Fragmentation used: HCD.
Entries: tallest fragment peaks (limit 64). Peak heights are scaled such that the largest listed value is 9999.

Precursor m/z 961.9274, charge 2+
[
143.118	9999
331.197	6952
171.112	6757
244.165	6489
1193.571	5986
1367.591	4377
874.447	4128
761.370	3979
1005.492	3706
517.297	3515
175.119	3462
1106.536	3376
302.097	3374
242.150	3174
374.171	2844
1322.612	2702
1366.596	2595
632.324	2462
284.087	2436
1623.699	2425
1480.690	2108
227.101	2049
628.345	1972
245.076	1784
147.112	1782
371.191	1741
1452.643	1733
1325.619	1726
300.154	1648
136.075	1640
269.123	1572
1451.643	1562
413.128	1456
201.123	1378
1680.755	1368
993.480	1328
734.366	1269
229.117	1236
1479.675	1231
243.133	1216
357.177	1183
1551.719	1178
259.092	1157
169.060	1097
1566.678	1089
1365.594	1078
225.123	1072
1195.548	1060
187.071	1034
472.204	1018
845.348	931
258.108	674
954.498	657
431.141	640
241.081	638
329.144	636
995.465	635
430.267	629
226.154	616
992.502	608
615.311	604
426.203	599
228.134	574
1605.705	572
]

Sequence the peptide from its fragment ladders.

Taking the precursor at m/z 961.9274 with its charge of 2+, we get a neutral mass of 1921.840 Da.

y ions in order from the C-terminus, measured from water plus a proton (19.018):
y1 147.112: +128.094 = K
y2 244.165: +97.053 = P
y3 331.197: +87.032 = S
y4 430.267: +99.070 = V
y5 517.297: +87.030 = S
y6 632.324: +115.027 = D
y7 761.370: +129.046 = E
y8 874.447: +113.077 = L/I
y9 1005.492: +131.045 = M
y10 1106.536: +101.044 = T
y11 1193.571: +87.035 = S
y12 1322.612: +129.041 = E
y13 1451.643: +129.031 = E
y14 1566.678: +115.035 = D
y15 1623.699: +57.021 = G
Difference between MH+ and the last y ion: 299.15 = a gap (could be L/I + W, in either order)

The b series goes from the N-terminus, and its starting value is a proton (1.007):
b2 171.112: +170.105 = a gap (could be A + V, or G + L/I, in either order)
b3 300.154: +129.042 = E
b4 357.177: +57.023 = G
b5 472.204: +115.027 = D

That gives [170.105 Da]EGDEESTMLEDSVSPK; these steps do not settle the rest. L is written for L/I.

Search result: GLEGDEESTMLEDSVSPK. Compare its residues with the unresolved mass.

170.105 Da is GL, whose residues add up to 170.106.
Its calculated mass is 1921.846 Da, and the precursor gives 1921.840.

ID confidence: 0.99
Matched peaks:
147.112	y1
244.165	y2
331.197	y3
430.267	y4
517.297	y5
632.324	y6
761.370	y7
874.447	y8
1005.492	y9
1106.536	y10
1193.571	y11
1322.612	y12
1451.643	y13
1566.678	y14
1623.699	y15
171.112	b2
300.154	b3
357.177	b4
472.204	b5
226.154	y2-H2O
1605.705	y15-H2O
143.118	a2
169.060	internal EG-H2O
187.071	internal EG
225.123	internal LE-H2O
241.081	internal EE-H2O
243.133	internal LE
245.076	internal DE
259.092	internal EE
284.087	internal EGD-H2O
302.097	internal EGD
371.191	internal SVSP
374.171	internal MLE
431.141	internal EGDE
1452.643	y13 iso1